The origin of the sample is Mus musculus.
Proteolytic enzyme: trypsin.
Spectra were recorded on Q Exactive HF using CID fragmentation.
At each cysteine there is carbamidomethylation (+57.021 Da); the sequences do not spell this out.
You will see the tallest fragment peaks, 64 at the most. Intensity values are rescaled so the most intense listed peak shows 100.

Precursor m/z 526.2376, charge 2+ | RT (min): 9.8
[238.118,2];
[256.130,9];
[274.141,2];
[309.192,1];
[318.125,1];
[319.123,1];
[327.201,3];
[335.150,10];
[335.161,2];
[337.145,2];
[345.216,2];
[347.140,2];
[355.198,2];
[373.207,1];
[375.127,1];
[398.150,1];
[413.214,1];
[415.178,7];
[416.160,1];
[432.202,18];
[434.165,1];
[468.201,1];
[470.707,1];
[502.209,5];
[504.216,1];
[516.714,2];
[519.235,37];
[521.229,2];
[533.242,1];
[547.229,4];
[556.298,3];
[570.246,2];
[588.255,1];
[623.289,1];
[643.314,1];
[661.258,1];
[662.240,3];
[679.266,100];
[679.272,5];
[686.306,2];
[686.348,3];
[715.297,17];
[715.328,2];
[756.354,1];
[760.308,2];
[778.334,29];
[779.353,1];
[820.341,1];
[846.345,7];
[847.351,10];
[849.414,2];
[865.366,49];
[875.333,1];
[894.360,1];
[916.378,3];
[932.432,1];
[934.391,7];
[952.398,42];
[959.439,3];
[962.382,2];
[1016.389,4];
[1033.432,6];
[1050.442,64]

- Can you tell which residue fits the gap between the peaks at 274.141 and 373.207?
  The interval measures 99.066 and matches valine (V), residue mass 99.068.

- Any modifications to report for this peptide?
  No, none to report.

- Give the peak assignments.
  {"335.15": "y2", "432.20": "y3", "519.24": "y4", "679.27": "y5", "778.33": "y6", "865.37": "y7", "952.40": "y8", "274.14": "b3", "373.21": "b4", "533.24": "b5", "318.13": "y2-NH3", "415.18": "y3-NH3", "502.21": "y4-NH3", "661.26": "y5-H2O", "662.24": "y5-NH3", "847.35": "y7-H2O", "934.39": "y8-H2O", "256.13": "b3-H2O", "355.20": "b4-H2O", "345.22": "a4", "347.14": "int SVC"}

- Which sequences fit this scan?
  {"VSSVCSPCR": "99%"}

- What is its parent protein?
  Keratin-associated protein (Krtap13-1, Q8K198), residues 85 to 93.

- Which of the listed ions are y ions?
  y2, y3, y4, y5, y6, y7 and y8.